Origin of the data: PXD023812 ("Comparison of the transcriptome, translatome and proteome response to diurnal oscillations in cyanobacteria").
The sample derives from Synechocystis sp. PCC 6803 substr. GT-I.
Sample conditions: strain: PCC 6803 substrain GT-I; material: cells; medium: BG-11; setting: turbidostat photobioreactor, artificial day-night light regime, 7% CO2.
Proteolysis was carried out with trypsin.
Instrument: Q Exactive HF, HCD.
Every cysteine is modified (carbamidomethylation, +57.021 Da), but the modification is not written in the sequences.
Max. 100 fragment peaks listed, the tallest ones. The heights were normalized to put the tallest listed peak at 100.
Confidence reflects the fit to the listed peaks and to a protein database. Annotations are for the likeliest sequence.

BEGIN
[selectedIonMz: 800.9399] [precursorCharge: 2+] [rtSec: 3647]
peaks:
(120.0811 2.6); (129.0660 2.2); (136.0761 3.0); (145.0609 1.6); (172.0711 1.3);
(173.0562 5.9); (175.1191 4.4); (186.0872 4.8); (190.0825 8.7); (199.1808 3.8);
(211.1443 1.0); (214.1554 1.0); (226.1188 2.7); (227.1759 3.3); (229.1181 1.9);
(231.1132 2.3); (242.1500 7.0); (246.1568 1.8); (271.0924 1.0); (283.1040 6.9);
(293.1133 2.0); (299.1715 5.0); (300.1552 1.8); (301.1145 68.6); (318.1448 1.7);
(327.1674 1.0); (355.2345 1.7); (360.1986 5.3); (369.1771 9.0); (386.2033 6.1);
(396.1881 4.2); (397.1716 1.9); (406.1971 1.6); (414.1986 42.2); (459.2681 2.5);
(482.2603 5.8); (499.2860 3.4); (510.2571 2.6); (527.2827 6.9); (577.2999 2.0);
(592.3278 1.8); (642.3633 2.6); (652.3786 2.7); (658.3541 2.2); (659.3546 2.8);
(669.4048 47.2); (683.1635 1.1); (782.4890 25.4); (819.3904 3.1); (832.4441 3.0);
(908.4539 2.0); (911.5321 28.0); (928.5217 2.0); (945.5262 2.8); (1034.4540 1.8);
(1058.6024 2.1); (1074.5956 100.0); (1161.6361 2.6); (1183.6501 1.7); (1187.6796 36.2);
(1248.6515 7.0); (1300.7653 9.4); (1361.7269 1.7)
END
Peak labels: 175.12 y1 | 246.16 y2 | 360.20 y3 | 459.27 y4 | 669.40 y6 | 782.49 y7 | 911.53 y8 | 1074.60 y9 | 1187.68 y10 | 1300.77 y11 | 173.06 b2 | 301.11 b3 | 414.20 b4 | 527.28 b5 | 819.39 b7 | 652.38 y6-NH3 | 283.10 b3-H2O | 396.19 b4-H2O | 397.17 b4-NH3 | 510.26 b5-NH3 | 145.06 a2 | 386.20 a4 | 499.29 a5 | 186.09 internal GQ | 199.18 internal LI-CO | 211.14 internal LP | 214.16 internal QL-CO | 227.18 internal LI | 242.15 internal QL | 293.11 internal YE | 299.17 internal GQL | 355.23 internal QLI | 406.20 internal IYE | 136.08 Y immonium
Proposed peptide: DGQLIYELPLVNAR
Certainty: very high
Other candidates: -
Mods: none
Chemical formula: C72H117N19O22
Precursor error: +2.0 ppm
Matched intensity: 85%
Cleavages seen: 11 of 13
Protein match: WD repeat-containing protein slr1409 (slr1409, P73594)
Taxon: Synechocystis sp.
Measured neutral mass: 1599.865 Da
Order not shown by the fragments: D1-G2, P9-L10